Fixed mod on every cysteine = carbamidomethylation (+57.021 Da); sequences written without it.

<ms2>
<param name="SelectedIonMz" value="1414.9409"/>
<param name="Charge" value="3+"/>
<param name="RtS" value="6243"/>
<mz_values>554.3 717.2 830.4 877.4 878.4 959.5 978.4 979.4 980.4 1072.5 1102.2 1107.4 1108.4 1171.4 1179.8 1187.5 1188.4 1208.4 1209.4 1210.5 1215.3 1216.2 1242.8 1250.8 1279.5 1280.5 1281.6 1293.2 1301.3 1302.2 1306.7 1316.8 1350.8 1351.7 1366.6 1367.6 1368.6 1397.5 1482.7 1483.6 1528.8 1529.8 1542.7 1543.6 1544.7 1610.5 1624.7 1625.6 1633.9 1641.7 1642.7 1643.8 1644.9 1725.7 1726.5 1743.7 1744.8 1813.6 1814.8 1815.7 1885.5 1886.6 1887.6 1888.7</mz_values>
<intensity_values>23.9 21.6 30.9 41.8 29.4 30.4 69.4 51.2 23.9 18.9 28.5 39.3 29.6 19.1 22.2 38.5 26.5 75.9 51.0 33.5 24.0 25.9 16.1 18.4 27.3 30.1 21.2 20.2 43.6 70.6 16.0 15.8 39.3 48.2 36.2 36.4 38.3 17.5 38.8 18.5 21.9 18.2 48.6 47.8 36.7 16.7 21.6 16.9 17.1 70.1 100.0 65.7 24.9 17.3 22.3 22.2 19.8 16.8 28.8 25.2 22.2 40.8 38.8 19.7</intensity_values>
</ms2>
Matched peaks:
ion	m/z
y5	717.2
y6	877.4
y7	978.4
y8	1107.4
y9	1208.4
y10	1279.5
y11	1366.6
y13	1610.5
y14	1725.7
y15	1885.5
y20²⁺	1215.3
y22²⁺	1301.3
y23²⁺	1350.8
y26²⁺	1528.8
b7	830.4
b8	959.5
b9	1072.5
b10	1187.5
b15	1743.7
b16	1814.8
b21²⁺	1179.8
b26²⁺	1482.7
y4 or y8²⁺	554.3
y21²⁺ or b22-H2O²⁺	1250.8
b14 or y28²⁺	1642.7
y6 isotope	878.4
y7 isotope	979.4
y8 isotope	1108.4
b10 isotope	1188.4
y9 isotope	1209.4
y11 isotope	1367.6
y14 isotope	1726.5
b15 isotope	1744.8
b16 isotope	1815.7
Peptide: KCDPTEVELDN(+0.98)QIVTATQSNICDEDSATETCYTYDR
ID confidence: unlikely, 35%
Lower-ranked matches: KCDPTEVELDNQIVTATQSN(+0.98)ICDEDSATETCYTYDR (unlikely, 20%); KCDPTEVELDNQIVTATQ(+0.98)SNICDEDSATETCYTYDR (unlikely, 15%); KCDPTEVELDNQ(+0.98)IVTATQSNICDEDSATETCYTYDR (unlikely, 10%)
Localization is not certain.
Protein: Immunoglobulin J chain (JCHAIN, P01591)
Measured neutral mass: 4241.801 Da

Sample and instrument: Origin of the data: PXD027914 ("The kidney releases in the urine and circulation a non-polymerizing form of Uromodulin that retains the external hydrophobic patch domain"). Sample origin: Homo sapiens. Sample details: method: Orbitrap Fusion Lumos, trypsin digest, CID. The digestion used trypsin. MS/MS fragmentation: CID. Low-resolution MS/MS; allow 0.5 m/z on fragment masses.